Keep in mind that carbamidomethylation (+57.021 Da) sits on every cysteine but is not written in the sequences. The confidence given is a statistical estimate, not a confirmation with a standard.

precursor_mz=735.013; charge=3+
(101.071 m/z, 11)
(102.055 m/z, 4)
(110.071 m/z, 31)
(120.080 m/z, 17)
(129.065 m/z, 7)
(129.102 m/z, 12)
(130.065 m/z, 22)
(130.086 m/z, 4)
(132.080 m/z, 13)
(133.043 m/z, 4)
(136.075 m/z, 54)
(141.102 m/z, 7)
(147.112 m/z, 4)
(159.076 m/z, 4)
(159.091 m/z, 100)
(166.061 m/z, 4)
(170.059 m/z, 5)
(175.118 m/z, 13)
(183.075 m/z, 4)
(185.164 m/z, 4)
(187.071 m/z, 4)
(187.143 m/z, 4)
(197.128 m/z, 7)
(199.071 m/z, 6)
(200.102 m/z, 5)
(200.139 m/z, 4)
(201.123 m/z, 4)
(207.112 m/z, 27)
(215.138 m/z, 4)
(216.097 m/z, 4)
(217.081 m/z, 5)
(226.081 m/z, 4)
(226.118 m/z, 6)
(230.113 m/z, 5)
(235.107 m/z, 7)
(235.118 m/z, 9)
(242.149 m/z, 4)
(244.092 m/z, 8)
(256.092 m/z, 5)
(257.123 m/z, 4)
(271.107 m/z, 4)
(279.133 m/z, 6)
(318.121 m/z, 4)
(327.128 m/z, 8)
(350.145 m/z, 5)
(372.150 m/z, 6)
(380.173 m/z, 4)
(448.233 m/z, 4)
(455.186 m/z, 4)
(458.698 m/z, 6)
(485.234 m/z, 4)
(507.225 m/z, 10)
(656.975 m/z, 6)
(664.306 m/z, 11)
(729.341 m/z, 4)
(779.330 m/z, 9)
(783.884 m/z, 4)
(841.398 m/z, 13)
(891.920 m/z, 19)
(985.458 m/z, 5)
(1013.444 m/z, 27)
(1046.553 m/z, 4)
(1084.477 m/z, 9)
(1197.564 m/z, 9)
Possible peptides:
#1 AYWTN(+0.98)GAQILAPHDSEICR	0.98
Explained intensity: 69% | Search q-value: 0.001
Peaks accounted for: {"W immonium": 159.091, "Y immonium": 136.075, "H immonium": 110.071, "y8": 1013.444, "a2": 207.112, "y16^2": 891.920, "y15^2": 841.398, "y1": 175.118, "y5": 664.306, "Q immonium": 101.071, "y8^2": 507.225, "y6": 779.330, "internal-PH": 235.118, "y9": 1084.477, "y10": 1197.564, "internal-N(+0.98)GA": 244.092, "internal-GA": 129.065, "b2": 235.107, "internal-TN(+0.98)-H2O": 199.071, "internal-N(+0.98)GAQ": 372.150, "y7^2": 458.698, "y17^3": 656.975, "internal-AQ": 200.102, "internal-YW": 350.145, "internal-TN(+0.98)": 217.081, "internal-GAQ": 257.123, "y2-NH3": 318.121, "C(cam) immonium": 133.043, "y3": 448.233, "y14^2": 783.884, "E immonium": 102.055, "internal-QI": 242.149}

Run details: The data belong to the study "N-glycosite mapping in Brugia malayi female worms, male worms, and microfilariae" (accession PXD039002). This sample is of Brugia malayi origin. Sample details: material: microfilariae; time: microfilariae; treatment: PNGase F deglycosylation in 18O water; extract: total tryptic peptides (no enrichment). Enzymatic digestion was performed using trypsin. The instrument was Q Exactive, and the fragmentation method was HCD.